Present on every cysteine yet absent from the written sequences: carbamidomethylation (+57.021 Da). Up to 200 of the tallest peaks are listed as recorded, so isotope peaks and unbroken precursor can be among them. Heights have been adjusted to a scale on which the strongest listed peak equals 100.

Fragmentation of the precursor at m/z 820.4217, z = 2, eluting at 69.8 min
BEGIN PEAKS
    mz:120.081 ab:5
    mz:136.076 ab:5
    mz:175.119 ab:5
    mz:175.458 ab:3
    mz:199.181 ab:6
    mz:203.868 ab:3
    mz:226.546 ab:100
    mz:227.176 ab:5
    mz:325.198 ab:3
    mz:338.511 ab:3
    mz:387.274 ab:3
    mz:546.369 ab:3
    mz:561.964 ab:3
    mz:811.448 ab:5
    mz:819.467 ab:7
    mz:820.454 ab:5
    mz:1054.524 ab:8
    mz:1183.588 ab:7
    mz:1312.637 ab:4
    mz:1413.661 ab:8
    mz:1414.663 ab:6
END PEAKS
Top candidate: LLTEENENFYLVR
Certainty: near certain, 99%
Modified residues: none | Formula: C74H114N18O24 | Mass error: +2.1 ppm | Explained intensity: 34% | Bonds covered: 7 of 12 | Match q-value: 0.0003
Fragment matches:
120.08 imm(F)
136.08 imm(Y)
175.12 y1+
199.18 a2+
227.18 b2+
387.27 y3+
811.45 y6+
1054.52 y8+
1183.59 y9+
1312.64 y10+
1413.66 y11+
1414.66 y11+ 13C

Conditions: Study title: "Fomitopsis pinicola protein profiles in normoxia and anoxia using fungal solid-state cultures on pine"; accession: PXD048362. Sample species: Fomitopsis pinicola. The proteins underwent trypsin digestion. Spectra were acquired on Orbitrap Exploris 480.